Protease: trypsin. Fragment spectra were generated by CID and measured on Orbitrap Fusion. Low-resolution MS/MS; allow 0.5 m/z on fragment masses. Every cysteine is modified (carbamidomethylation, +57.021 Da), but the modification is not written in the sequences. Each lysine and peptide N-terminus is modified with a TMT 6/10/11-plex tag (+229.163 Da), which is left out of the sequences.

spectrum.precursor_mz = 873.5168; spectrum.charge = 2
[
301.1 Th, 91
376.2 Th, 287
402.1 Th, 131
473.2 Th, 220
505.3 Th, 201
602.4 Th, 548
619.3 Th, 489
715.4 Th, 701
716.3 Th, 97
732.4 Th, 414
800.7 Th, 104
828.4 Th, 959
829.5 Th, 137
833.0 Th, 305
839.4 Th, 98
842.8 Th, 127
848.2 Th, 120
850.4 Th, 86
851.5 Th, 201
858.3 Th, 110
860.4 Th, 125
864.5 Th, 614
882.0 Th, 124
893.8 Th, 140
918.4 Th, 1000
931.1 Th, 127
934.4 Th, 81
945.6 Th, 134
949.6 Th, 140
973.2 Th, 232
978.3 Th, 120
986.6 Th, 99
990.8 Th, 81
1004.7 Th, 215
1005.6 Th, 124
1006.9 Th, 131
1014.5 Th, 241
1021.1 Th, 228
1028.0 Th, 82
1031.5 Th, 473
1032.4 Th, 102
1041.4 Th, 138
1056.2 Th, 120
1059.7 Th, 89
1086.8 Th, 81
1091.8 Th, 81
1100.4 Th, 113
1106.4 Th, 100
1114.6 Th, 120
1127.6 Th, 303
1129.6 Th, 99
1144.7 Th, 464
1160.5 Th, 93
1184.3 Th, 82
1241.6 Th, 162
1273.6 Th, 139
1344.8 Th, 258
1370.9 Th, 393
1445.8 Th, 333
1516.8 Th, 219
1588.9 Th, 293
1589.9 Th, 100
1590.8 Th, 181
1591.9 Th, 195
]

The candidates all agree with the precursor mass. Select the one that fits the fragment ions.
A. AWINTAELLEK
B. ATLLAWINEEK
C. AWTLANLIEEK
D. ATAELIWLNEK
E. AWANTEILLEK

D fits best.

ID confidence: 99%
Annotated peaks: 301.1 [b1+] | 376.2 [y1+] | 402.1 [b2+] | 473.2 [b3+] | 505.3 [y2+] | 602.4 [b4+] | 619.3 [y3+] | 715.4 [b5+] | 716.3 [b5+ isotope] | 732.4 [y4+] | 828.4 [b6+] | 829.5 [b6+ isotope] | 864.5 [precursor-H2O++] | 918.4 [y5+] | 986.6 [a7+] | 1014.5 [b7+] | 1031.5 [y6+] | 1032.4 [y6+ isotope] | 1127.6 [b8+] | 1144.7 [y7+] | 1241.6 [b9+] | 1273.6 [y8+] | 1344.8 [y9+] | 1370.9 [b10+] | 1445.8 [y10+]